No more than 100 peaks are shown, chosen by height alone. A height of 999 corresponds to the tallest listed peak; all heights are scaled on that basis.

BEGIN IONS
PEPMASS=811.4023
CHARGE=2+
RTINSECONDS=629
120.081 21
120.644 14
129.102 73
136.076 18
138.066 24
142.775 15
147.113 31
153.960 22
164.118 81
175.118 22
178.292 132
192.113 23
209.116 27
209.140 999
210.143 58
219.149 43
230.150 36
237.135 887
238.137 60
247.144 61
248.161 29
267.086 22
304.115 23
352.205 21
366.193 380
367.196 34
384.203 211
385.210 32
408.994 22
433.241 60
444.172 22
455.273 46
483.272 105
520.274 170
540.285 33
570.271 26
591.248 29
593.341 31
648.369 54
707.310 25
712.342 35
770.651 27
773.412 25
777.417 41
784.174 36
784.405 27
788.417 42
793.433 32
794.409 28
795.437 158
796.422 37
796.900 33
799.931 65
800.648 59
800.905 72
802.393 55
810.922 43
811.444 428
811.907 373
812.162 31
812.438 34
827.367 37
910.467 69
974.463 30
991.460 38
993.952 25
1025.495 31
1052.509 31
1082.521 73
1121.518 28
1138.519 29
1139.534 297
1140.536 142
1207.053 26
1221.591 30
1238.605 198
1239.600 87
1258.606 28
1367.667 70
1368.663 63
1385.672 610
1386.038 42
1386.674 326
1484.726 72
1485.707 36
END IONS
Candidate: HVFVGGDDFKSGQTK
Confidence: 99%
Close rivals: none in contention
Modifications: none; Elemental formula: C72H108N20O23; Calculated monoisotopic mass: 1620.7896 Da; Share of listed intensity explained: 70%; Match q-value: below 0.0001; Protein: Inositol-3-phosphate synthase 1 (Isyna1, Q9JHU9)
Peaks accounted for: 120.081: imm(F), 129.102: y1-H2O, 147.113: y1, 209.140: a2, 210.143: a2 isotope, 219.149: int VF-CO, 230.150: y2-H2O, 237.135: b2, 238.137: b2 isotope, 247.144: int VF, 248.161: y2, 366.193: b3-H2O, 367.196: b3-H2O isotope, 384.203: b3, 385.210: b3 isotope, 433.241: y4, 483.272: b4, 520.274: y5, 570.271: y11^2, 648.369: y6, 712.342: b7, 795.437: y7, 802.393: parent-H2O^2, 827.367: b8, 910.467: y8, 1025.495: y9, 1082.521: y10, 1121.518: y11-H2O, 1139.534: y11, 1140.536: y11 isotope, 1238.605: y12, 1239.600: y12 isotope, 1367.667: y13-H2O, 1368.663: y13-H2O isotope, 1385.672: y13, 1386.674: y13 isotope

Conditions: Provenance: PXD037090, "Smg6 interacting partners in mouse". Taxon: Mus musculus. Sample conditions: material: chromatoid body from testis; genotype: Smg6 germ-cell conditional knockout (Ngn3-Cre); extract: DDX4 immunoprecipitation (chromatoid body isolation). The proteins were cleaved with trypsin. Acquisition details: instrument LTQ Orbitrap Elite, fragmentation HCD.